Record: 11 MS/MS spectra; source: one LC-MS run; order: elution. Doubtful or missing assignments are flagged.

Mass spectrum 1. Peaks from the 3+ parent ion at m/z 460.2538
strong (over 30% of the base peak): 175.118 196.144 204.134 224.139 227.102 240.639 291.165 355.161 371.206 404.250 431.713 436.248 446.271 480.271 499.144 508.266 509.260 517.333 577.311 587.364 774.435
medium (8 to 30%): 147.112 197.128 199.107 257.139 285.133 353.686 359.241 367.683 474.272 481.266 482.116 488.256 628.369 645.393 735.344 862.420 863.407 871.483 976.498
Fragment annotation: no assignments
Rank 1: unidentified

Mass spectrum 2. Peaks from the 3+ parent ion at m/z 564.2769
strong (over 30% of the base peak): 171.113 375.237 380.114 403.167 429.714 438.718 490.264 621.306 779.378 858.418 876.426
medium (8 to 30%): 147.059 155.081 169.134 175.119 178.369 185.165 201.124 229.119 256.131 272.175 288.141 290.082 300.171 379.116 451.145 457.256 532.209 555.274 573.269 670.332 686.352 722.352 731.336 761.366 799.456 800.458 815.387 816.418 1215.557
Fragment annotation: internal-PG (155.081) | y1 (175.119) | internal-SL (201.124) | internal-DL (229.119) | internal-PGT (256.131) | y3 (375.237) | y8-H2O^2 (429.714) | y8^2 (438.718) | y4 (490.264) | b5 (573.269) | y5 (621.306) | b6 (686.352) | y6 (722.352) | y7-H2O (761.366) | y7 (779.378) | b7 (815.387) | y8-H2O (858.418) | y8 (876.426) | y11-H2O (1215.557)
Rank 1: [Carbamyl]-AVLMDLEPGTMDSLR (15%) or [Carbamyl]-AVLMDLEPGTMDSIR (15%)

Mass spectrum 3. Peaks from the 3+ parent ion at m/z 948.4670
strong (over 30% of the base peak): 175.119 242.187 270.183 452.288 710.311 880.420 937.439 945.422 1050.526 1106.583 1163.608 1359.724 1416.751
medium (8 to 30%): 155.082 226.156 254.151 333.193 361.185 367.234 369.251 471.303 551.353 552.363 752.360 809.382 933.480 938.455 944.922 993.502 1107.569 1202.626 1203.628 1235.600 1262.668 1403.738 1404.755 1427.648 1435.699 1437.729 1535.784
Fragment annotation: y1 (175.119) | internal-PGV (254.151) | internal-GVL (270.183) | y3 (361.185) | internal-PGVL (367.234) | y5 (710.311) | y6 (809.382) | y7 (937.439) | y8 (1050.526) | y9 (1163.608) | y10 (1262.668) | y12 (1416.751) | b12 (1427.648)
Rank 1: KEQVFSTYSDNQPGVLIQVYE[Carbamidomethyl]GER (35%)

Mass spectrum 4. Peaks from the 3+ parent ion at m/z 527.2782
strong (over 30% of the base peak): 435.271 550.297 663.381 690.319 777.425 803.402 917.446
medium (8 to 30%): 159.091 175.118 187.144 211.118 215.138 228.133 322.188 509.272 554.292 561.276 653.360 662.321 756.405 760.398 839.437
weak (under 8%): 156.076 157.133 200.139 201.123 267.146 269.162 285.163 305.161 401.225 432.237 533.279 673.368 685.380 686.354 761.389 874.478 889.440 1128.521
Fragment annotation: y1 (175.118) | internal-LN-CO (200.139) | internal-LN (228.133) | b2 (285.163) | y2-NH3 (305.161) | y2 (322.188) | b3 (432.237) | y3 (435.271) | a4 (533.279) | y4 (550.297) | b4 (561.276) | a5 (662.321) | y5 (663.381) | b5 (690.319) | y6-NH3 (760.398) | y6 (777.425) | b6 (803.402) | b7 (917.446) | b9-NH3 (1128.521)
Rank 1: [Carbamidomethyl]-ARFEELNIDLFR (55%) or ARFE[Carbamidomethyl]ELNIDLFR (10%)

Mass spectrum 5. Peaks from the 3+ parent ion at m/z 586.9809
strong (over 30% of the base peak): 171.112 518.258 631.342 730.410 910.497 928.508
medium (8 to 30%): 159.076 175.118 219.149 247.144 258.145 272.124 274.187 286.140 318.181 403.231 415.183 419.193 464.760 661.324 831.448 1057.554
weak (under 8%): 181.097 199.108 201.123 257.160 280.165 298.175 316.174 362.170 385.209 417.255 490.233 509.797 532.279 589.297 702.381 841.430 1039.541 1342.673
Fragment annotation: b2 (171.112) | y1 (175.118) | internal-PT-H2O (181.097) | internal-PT (199.108) | internal-TV (201.123) | internal-VF-CO (219.149) | internal-VF (247.144) | y2-NH3 (257.160) | internal-D[Carbamidomethyl]L-CO (258.145) | internal-VD[Carbamidomethyl] (272.124) | y2 (274.187) | internal-PTV-H2O (280.165) | internal-D[Carbamidomethyl]L (286.140) | internal-PTV (298.175) | y5^2 (316.174) | b3 (318.181) | internal-VD[Carbamidomethyl]L (385.209) | y3 (403.231) | internal-D[Carbamidomethyl]LE (415.183) | b4 (417.255) | internal-FVD[Carbamidomethyl] (419.193) | y8^2 (464.760) | y4 (518.258) | internal-FVD[Carbamidomethyl]L (532.279) | b5 (589.297) | y5 (631.342) | b6 (702.381) | y6 (730.410) | y7 (831.448) | y8-H2O (910.497) | y8 (928.508) | y9-H2O (1039.541) | y9 (1057.554) | y11 (1342.673)
Rank 1: AVFVD[Carbamidomethyl]LEPTVIDEVR (75%)

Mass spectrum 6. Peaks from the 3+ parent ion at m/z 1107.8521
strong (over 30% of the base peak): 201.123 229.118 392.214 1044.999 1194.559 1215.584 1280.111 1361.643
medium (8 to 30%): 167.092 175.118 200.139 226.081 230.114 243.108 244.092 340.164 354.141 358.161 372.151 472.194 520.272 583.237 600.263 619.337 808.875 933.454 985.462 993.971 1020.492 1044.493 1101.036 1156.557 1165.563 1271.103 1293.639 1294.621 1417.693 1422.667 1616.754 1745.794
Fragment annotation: y2-H2O (200.139) | a2 (201.123) | internal-EN-H2O (226.081) | b2 (229.118) | internal-TQ (230.114) | internal-NQ (243.108) | internal-EN (244.092) | internal-ENQ-H2O (354.141) | b3 (358.161) | internal-ENQ (372.151) | y4 (392.214) | y5 (520.272) | b5-NH3 (583.237) | b5 (600.263) | y6 (619.337) | y15^2 (808.875) | y9 (933.454) | y18-NH3^2 (985.462) | y18^2 (993.971) | y10 (1020.492) | y19^2 (1044.493) | y19^2 M+1 (1044.999) | y20^2 (1101.036) | y21-NH3^2 (1156.557) | y12 (1194.559) | y22^2 (1215.584) | y23-H2O^2 (1271.103) | y23^2 (1280.111) | y13 (1293.639) | y24^2 (1361.643) | y14 (1422.667) | y15 (1616.754) | y16 (1745.794)
Rank 1: DIENQYETQITQIEH[Carbamidomethyl]EVSSSGQEVQSSAK (85%)
Protein's organism: Homo sapiens

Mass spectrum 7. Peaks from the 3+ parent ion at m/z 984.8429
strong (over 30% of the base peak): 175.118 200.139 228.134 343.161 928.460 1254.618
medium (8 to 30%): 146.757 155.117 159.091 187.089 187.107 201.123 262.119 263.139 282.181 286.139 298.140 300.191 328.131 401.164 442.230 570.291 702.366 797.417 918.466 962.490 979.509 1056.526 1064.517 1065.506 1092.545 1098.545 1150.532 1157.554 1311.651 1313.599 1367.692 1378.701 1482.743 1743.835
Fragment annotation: y1 (175.118) | internal-VS (187.107) | a2 (200.139) | internal-SL (201.123) | b2 (228.134) | internal-NF (262.119) | internal-VSL-H2O (282.181) | internal-VSL (300.191) | b3 (343.161) | b4 (442.230) | b5 (570.291) | y5 (702.366) | b7 (797.417) | y7 (928.460) | b9-H2O (979.509) | y8 (1056.526) | y9 (1157.554) | y10 (1254.618) | y11 (1367.692) | y12 (1482.743) | y14 (1743.835)
Rank 1: [Carbamidomethyl]-GIDVQQVSLVINFDLPTQPENYLHR (70%)

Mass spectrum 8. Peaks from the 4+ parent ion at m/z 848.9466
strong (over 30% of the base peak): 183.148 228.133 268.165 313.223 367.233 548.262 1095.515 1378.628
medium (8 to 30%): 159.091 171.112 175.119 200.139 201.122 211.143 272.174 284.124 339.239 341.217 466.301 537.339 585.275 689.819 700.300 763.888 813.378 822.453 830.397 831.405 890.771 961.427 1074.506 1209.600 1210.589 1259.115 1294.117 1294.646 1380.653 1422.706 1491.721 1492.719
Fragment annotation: b2 (171.112) | y1 (175.119) | internal-IP-CO (183.148) | a3 (200.139) | internal-TV (201.122) | internal-IP (211.143) | b3 (228.133) | internal-GIP (268.165) | internal-PAD (284.124) | a4 (313.223) | b4 (341.217) | internal-PIGV (367.233) | internal-PIGVV (466.301) | internal-PIGVVA (537.339) | y9^2 (548.262) | y4 (585.275) | y12^2 (689.819) | y5 (700.300) | y6 (813.378) | y9 (1095.515) | y23^2 (1294.117) | y12 (1378.628) | y13 (1491.721) | y13 M+1 (1492.719)
Rank 1: LGGIPIGVVAVETQTVMHVIPADPGQLDSH[Carbamidomethyl]ER (30%) or LGGIPIGVVAVETQTVMHVIPADPGQLDSHE[Carbamidomethyl]R (5%)

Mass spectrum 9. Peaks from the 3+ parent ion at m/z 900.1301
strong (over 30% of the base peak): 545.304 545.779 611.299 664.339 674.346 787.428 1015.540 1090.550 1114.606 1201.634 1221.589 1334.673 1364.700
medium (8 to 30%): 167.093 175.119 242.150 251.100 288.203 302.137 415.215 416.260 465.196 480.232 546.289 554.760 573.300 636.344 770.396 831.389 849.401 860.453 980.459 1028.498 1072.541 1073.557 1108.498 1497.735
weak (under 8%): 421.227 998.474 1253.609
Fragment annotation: y1 (175.119) | b2 (242.150) | internal-YS (251.100) | y2 (288.203) | internal-SVD (302.137) | internal-SVDL (415.215) | y3 (416.260) | internal-YSVD (465.196) | y4 (545.304) | b9^2 (545.779) | b10^2 (611.299) | a5 (636.344) | b5 (664.339) | y5 (674.346) | y6-NH3 (770.396) | y6 (787.428) | b7 (860.453) | y8 (1015.540) | b9-H2O (1072.541) | b9 (1090.550) | y9 (1114.606) | y10 (1201.634) | b10 (1221.589) | b11 (1334.673) | y11 (1364.700) | b12 (1497.735)
Rank 1: IQVEH[Carbamidomethyl]PVTEMIYSVDLIEEQIR (60%) or IQVE[Carbamidomethyl]HPVTEMIYSVDLIEEQIR (15%)

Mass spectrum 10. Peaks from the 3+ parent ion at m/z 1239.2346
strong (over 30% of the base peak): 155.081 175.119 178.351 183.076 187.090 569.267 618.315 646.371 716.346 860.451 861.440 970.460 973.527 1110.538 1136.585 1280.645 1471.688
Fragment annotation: y1 (175.119) | b2-H2O (183.076) | y5 (618.315) | y7 (860.451) | y8 (973.527) | y9 (1136.585) | y11 (1280.645)
Rank 1: EADGSDSLEGFVLC[Carbamidomethyl]HSIAGGTGSGMGSYLLETLNDR (60%)

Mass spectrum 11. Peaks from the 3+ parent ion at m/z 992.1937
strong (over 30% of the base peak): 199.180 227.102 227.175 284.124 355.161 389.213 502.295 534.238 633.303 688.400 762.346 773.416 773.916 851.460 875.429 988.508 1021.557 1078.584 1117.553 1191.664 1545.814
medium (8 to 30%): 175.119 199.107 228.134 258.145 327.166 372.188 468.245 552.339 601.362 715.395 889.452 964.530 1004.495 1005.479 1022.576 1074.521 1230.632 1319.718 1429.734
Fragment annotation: no assignments
Rank 1: no reliable match

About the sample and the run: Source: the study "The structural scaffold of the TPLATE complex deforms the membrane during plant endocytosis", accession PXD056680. Biological source: Arabidopsis thaliana. Purified TPLATE complex crosslinked with DSSO in solution, reduced, alkylated, Trypsin/LysC digested; nanoLC on 50 cm μPAC C18 column, Orbitrap Fusion Lumos data-dependent acquisition with stepped HCD. Cleaved with trypsin.